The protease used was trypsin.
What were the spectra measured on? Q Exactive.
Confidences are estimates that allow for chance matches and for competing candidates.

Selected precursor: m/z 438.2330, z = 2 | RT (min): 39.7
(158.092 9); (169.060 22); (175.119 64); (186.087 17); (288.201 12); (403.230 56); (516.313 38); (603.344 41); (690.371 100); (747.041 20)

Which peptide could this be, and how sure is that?
1. ANSSLLDR 99%

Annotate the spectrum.
a2: 158.092
b2-NH3: 169.060
y1: 175.119
b2: 186.087
y3: 403.230
y4: 516.313
y5: 603.344
y6: 690.371

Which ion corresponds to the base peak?
Ion: y6. m/z: 690.371. Corresponds to the last 6 residues (SSLLDR), charge 1+.

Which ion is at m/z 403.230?
Assignment for m/z 403.230: y3, i.e. the last 3 residues (LDR), charge 1+.

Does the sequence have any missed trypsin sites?
No.

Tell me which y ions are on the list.
y1, y3, y4, y5 and y6.